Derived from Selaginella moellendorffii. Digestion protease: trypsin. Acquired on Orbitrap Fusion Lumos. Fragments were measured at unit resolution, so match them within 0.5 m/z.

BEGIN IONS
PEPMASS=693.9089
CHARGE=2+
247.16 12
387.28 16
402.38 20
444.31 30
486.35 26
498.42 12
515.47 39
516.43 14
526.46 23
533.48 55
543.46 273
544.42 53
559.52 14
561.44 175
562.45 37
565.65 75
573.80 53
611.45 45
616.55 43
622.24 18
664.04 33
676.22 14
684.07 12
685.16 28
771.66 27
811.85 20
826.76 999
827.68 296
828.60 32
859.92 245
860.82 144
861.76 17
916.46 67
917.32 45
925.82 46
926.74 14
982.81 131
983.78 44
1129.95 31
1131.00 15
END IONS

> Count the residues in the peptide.
Length: 14 residues.

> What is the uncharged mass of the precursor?
The neutral mass is 1385.803 Da, from (m/z − 1.00728) × 2.

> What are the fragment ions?
826.76 is y8+; 827.68 is y8+ isotope; 543.46 is b6-H2O+; 561.44 is b6+; 982.81 is y10+; 565.65 is y11++; 533.48 is a6+; 925.82 is y9+; 983.78 is y10+ isotope; 616.55 is y6+; 562.45 is b6+ isotope; 828.60 is b9+; 1129.95 is y11+; 444.31 is b5-H2O+; 685.16 is parent-H2O++; 771.66 is b8+; 1131.00 is y11+ isotope; 559.52 is y5+; 926.74 is y9+ isotope

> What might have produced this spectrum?
GSIFGVPIGGTLLR (near certain)

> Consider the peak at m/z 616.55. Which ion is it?
m/z: 616.55 | Ion: y6+ | Description: the last 6 residues (GGTLLR), charge 1+

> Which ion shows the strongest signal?
The identity of the m/z 826.76 peak is y8+: the last 8 residues (PIGGTLLR), charge 1+.

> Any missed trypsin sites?
None.